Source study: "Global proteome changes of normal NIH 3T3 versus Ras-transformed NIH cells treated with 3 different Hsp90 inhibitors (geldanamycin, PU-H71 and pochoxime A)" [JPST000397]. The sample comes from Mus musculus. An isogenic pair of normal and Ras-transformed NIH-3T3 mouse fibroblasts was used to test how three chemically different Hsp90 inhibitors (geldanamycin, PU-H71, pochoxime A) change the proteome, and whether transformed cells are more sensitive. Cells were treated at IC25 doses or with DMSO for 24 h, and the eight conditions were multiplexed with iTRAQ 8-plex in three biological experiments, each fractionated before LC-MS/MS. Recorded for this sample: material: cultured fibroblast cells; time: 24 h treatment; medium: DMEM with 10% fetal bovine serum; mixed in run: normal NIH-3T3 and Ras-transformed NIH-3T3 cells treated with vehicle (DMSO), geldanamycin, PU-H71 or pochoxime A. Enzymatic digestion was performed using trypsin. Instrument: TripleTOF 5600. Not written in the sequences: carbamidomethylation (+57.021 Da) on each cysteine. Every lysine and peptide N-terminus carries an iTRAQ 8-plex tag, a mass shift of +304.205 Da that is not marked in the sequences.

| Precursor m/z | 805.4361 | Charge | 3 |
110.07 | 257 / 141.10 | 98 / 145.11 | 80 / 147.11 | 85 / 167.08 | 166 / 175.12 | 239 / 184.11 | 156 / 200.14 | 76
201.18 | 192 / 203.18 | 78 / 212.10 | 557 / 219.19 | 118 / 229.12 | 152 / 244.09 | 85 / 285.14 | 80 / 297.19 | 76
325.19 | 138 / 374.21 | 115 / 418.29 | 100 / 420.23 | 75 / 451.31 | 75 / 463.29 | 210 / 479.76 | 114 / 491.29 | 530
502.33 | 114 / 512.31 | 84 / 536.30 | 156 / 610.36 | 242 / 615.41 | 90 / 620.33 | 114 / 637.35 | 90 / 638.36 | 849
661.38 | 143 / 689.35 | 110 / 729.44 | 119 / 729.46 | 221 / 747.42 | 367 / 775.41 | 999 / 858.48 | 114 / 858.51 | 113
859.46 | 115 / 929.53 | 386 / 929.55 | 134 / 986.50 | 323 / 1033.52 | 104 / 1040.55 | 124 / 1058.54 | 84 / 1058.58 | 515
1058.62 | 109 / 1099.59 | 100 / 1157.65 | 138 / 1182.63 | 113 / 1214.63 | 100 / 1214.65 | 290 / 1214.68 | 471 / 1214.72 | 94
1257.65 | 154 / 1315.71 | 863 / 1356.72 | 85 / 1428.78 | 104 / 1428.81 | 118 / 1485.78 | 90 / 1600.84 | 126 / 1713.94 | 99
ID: WFHPNITGVEAENLLLTR
Conf.: 99%
Modifications: only the fixed ones; Calculated monoisotopic mass: 2413.3061 Da; Error: -8.1 ppm; Explained intensity: 69%; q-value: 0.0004; Protein: Tyrosine-protein phosphatase non-receptor type 11 (Ptpn11, P35235); Order not shown by the fragments: P4-N5, L15-T17
Fragment assignments:
b3	775.41
y12	1315.71
b2	638.36
int(PN)	212.10
b1	491.29
y9	1058.58
y11	1214.68
a3	747.42
b5	986.50
imm H	110.07
a2	610.36
y1	175.12
y6	729.46
a1	463.29
int(PN-CO)	184.11
b8	1257.65
int(VE)	229.12
int(PNI)	325.19
y10	1157.65
y8	929.55
y9-H2O	1040.55
y13	1428.81
y4	502.33
b8-H2O 2+	620.33
y7	858.51
b7-H2O	1182.63
b6	1099.59
y5	615.41
b10	1485.78
int(EN)	244.09
b9	1356.72